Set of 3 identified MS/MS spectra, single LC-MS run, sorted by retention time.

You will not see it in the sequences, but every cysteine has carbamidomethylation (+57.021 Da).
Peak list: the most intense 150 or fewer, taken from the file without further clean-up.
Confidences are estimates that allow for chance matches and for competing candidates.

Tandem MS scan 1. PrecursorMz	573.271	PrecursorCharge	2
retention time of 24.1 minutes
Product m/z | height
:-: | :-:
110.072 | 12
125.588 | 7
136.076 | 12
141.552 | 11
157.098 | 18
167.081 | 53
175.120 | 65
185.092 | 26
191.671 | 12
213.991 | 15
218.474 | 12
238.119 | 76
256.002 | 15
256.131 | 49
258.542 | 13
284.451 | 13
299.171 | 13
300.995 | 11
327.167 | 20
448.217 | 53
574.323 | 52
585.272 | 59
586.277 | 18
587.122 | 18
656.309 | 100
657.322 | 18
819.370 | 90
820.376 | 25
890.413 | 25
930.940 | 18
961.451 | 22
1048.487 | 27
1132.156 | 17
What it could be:
#1 PSAAYAHSADR - confident
Fragment matches: 175.12 (y1), 448.22 (y4), 585.27 (y5), 656.31 (y6), 819.37 (y7), 890.41 (y8), 961.45 (y9), 1048.49 (y10), 185.09 (b2), 256.13 (b3), 327.17 (b4), 167.08 (b2-H2O), 238.12 (b3-H2O), 157.10 (a2), 299.17 (a4), 110.07 (Imm-H), 136.08 (Imm-Y), 586.28 (y5 iso1), 820.38 (y7 iso1)

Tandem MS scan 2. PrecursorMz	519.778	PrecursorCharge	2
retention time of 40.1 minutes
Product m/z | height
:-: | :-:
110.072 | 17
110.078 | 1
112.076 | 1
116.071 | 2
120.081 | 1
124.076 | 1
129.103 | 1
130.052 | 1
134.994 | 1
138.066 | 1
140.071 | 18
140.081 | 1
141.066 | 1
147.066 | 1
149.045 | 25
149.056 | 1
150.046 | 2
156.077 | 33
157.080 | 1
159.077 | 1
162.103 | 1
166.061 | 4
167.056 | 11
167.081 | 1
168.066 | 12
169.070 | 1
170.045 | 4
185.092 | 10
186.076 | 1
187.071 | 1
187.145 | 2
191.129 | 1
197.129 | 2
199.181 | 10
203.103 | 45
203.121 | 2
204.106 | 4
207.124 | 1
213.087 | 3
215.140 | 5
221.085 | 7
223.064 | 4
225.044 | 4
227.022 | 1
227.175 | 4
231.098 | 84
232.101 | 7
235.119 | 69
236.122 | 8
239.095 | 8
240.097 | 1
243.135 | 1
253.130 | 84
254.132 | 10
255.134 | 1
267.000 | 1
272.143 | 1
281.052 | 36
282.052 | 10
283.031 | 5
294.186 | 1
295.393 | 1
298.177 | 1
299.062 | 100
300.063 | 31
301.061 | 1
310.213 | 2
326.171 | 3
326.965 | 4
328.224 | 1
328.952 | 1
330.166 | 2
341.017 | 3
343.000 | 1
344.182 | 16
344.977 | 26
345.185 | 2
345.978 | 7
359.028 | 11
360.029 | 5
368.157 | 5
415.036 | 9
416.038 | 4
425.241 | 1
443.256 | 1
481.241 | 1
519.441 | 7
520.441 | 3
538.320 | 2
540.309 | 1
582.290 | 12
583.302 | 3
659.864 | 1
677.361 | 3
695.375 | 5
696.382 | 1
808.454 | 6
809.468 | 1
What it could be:
#1 TELLTLDPH - confident
Fragment matches: 156.08 (y1), 253.13 (y2), 368.16 (y3), 481.24 (y4), 582.29 (y5), 695.38 (y6), 808.45 (y7), 231.10 (b2), 344.18 (b3), 138.07 (y1-H2O), 235.12 (y2-H2O), 677.36 (y6-H2O), 213.09 (b2-H2O), 326.17 (b3-H2O), 540.31 (b5-H2O), 203.10 (a2), 187.15 (internal LT-CO), 197.13 (internal LT-H2O), 199.18 (internal LL-CO), 215.14 (internal LT), 227.18 (internal LL), 243.14 (internal EL), 310.21 (internal LLT-H2O), 328.22 (internal LLT), 330.17 (internal TLD), 110.07 (Imm-H), 157.08 (y1 iso1), 204.11 (a2 iso1), 232.10 (b2 iso1), 236.12 (y2-H2O iso1), 254.13 (y2 iso1), 255.13 (y2 iso2), 345.19 (b3 iso1), 696.38 (y6 iso1)

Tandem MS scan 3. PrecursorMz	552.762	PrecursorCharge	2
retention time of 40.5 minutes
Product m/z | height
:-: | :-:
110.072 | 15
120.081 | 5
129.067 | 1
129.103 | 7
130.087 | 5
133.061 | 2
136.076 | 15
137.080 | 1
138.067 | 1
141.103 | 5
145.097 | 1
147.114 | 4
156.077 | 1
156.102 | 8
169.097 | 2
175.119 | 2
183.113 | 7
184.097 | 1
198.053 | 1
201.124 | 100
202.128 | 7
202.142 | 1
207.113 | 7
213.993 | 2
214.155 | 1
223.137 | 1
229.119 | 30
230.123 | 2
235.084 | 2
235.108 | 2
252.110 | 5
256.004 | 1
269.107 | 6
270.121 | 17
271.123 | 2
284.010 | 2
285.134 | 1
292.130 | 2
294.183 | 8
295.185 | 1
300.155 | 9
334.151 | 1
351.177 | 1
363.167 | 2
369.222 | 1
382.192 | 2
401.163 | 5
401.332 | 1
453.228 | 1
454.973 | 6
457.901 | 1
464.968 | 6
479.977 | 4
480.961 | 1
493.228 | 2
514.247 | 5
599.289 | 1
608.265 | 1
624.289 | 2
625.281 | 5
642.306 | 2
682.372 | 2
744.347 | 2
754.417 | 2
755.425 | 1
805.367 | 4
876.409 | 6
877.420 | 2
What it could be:
#1 DIAYQLMHN - confident
Fragment matches: 133.06 (y1), 270.12 (y2), 401.16 (y3), 514.25 (y4), 642.31 (y5), 805.37 (y6), 876.41 (y7), 229.12 (b2), 300.16 (b3), 252.11 (y2-H2O), 625.28 (y5-NH3), 201.12 (a2), 207.11 (internal AY-CO), 235.11 (internal AY), 269.11 (internal MH), 292.13 (internal YQ), 363.17 (internal AYQ), 382.19 (internal LMH), 110.07 (Imm-H), 136.08 (Imm-Y), 137.08 (Imm-Y iso1), 202.13 (a2 iso1), 230.12 (b2 iso1), 271.12 (y2 iso1), 877.42 (y7 iso1)

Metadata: Sample organism: Homo sapiens. Fragmentation = HCD.